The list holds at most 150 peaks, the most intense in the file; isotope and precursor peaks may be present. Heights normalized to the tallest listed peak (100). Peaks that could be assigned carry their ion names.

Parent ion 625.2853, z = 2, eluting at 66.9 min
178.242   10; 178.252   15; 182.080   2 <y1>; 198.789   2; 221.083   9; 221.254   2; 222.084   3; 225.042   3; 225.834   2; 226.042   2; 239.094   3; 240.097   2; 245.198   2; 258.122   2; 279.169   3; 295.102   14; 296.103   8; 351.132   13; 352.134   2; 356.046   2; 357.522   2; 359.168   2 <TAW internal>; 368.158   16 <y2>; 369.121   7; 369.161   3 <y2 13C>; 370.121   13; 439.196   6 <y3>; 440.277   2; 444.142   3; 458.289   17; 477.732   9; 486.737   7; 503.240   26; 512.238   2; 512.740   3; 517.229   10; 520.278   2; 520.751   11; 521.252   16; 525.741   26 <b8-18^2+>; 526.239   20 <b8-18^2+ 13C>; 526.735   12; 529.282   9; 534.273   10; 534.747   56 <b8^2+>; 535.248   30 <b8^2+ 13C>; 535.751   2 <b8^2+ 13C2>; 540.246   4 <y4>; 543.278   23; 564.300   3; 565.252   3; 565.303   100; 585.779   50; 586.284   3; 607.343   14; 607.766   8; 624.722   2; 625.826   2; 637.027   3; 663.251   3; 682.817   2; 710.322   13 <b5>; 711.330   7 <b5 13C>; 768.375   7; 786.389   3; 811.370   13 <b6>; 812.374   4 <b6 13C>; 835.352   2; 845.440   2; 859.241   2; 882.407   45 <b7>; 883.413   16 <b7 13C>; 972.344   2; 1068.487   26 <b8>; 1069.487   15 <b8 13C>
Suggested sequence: YRNEFTAWY
Confidence: 99%
Mods: none
Formula: C60H76N14O16
Calculated monoisotopic mass: 1248.5564 Da
Matched intensity: 38%
Backbone bonds with an ion: 4 of 8
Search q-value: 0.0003
Source protein: Small integral membrane protein 26 (SMIM26, A0A096LP01)
Protein positions: 2-10
Order taken from the database: Y1-F5

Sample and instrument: The biological source of the sample is Homo sapiens. The peptides were analyzed without enzymatic digestion. The spectra were recorded with CID fragmentation.